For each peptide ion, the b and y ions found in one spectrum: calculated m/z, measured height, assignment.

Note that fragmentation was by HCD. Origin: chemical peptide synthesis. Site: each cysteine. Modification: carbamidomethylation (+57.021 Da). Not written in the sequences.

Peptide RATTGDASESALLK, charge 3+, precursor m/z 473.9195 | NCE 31
pico m/z 147.113, int. 287 y1
pico m/z 228.146, int. 28 b2
pico m/z 260.197, int. 203 y2
pico m/z 329.193, int. 81 b3
pico m/z 373.281, int. 74 y3
pico m/z 430.241, int. 108 b4
pico m/z 444.318, int. 69 y4
pico m/z 487.262, int. 192 b5
pico m/z 531.350, int. 371 y5
pico m/z 602.289, int. 1000 b6
pico m/z 660.393, int. 267 y6
pico m/z 673.326, int. 324 b7
pico m/z 747.425, int. 271 y7
pico m/z 760.358, int. 107 b8
pico m/z 818.462, int. 38 y8

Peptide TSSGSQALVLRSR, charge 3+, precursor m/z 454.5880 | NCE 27
pico m/z 175.119, int. 5 y1
pico m/z 189.087, int. 102 b2
pico m/z 262.151, int. 3 y2
pico m/z 276.119, int. 2 b3
pico m/z 315.706, int. 7 y5²⁺
pico m/z 372.248, int. 9 y6²⁺
pico m/z 407.767, int. 35 y7²⁺
pico m/z 471.796, int. 38 y8²⁺
pico m/z 515.312, int. 54 y9²⁺
pico m/z 531.336, int. 3 y4
pico m/z 543.823, int. 213 y10²⁺
pico m/z 587.339, int. 1000 y11²⁺
pico m/z 630.855, int. 287 y12²⁺
pico m/z 743.489, int. 2 y6
pico m/z 814.526, int. 2 y7

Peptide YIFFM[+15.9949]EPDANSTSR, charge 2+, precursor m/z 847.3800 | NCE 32
pico m/z 175.119, int. 25 y1
pico m/z 262.151, int. 25 y2
pico m/z 277.155, int. 330 b2
pico m/z 363.199, int. 22 y3
pico m/z 424.223, int. 110 b3
pico m/z 450.231, int. 39 y4
pico m/z 562.238, int. 28 y10²⁺
pico m/z 564.274, int. 46 y5
pico m/z 571.292, int. 10 b4
pico m/z 635.311, int. 228 y6
pico m/z 635.772, int. 36 y11²⁺
pico m/z 709.306, int. 25 y12²⁺
pico m/z 718.327, int. 8 b5
pico m/z 750.338, int. 43 y7
pico m/z 847.390, int. 1000 y8
pico m/z 976.433, int. 323 y9
pico m/z 1123.468, int. 178 y10
pico m/z 1270.537, int. 115 y11
pico m/z 1417.605, int. 80 y12

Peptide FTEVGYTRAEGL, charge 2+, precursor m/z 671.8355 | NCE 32
pico m/z 132.102, int. 34 y1
pico m/z 189.123, int. 37 y2
pico m/z 249.123, int. 147 b2
pico m/z 378.166, int. 120 b3
pico m/z 477.234, int. 16 b4
pico m/z 513.256, int. 7 b9²⁺
pico m/z 545.304, int. 36 y5
pico m/z 646.352, int. 154 y6
pico m/z 809.415, int. 168 y7
pico m/z 866.437, int. 1000 y8
pico m/z 954.468, int. 16 b8
pico m/z 965.505, int. 430 y9
pico m/z 1025.505, int. 9 b9
pico m/z 1094.548, int. 376 y10
pico m/z 1154.548, int. 21 b10
pico m/z 1195.595, int. 81 y11
pico m/z 1211.569, int. 10 b11

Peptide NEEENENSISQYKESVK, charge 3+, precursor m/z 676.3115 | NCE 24
pico m/z 147.113, int. 7 y1
pico m/z 244.093, int. 333 b2
pico m/z 333.213, int. 10 y3
pico m/z 373.135, int. 88 b3
pico m/z 441.240, int. 10 y7²⁺
pico m/z 462.256, int. 16 y4
pico m/z 484.756, int. 52 y8²⁺
pico m/z 502.178, int. 30 b4
pico m/z 541.298, int. 9 y9²⁺
pico m/z 584.814, int. 35 y10²⁺
pico m/z 590.351, int. 5 y5
pico m/z 641.836, int. 112 y11²⁺
pico m/z 706.357, int. 66 y12²⁺
pico m/z 745.263, int. 8 b6
pico m/z 753.414, int. 8 y6
pico m/z 763.378, int. 211 y13²⁺
pico m/z 827.900, int. 393 y14²⁺
pico m/z 892.421, int. 1000 y15²⁺
pico m/z 956.942, int. 47 y16²⁺
pico m/z 968.505, int. 51 y8

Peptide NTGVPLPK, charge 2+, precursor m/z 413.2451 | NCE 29
pico m/z 147.113, int. 68 y1
pico m/z 216.098, int. 214 b2
pico m/z 227.655, int. 133 y4²⁺
pico m/z 244.166, int. 1000 y2
pico m/z 273.119, int. 59 b3
pico m/z 277.189, int. 7 y5²⁺
pico m/z 356.224, int. 4 y7²⁺
pico m/z 357.250, int. 46 y3
pico m/z 372.188, int. 6 b4
pico m/z 454.302, int. 714 y4
pico m/z 553.371, int. 83 y5
pico m/z 610.392, int. 368 y6
pico m/z 711.440, int. 71 y7

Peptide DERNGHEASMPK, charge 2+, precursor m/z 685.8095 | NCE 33
pico m/z 147.113, int. 78 y1
pico m/z 244.166, int. 1000 y2
pico m/z 375.206, int. 111 y3
pico m/z 419.676, int. 101 b7²⁺
pico m/z 455.194, int. 180 b8²⁺
pico m/z 498.710, int. 265 b9²⁺
pico m/z 628.296, int. 403 y11²⁺
pico m/z 838.344, int. 96 b7
pico m/z 1127.453, int. 522 b10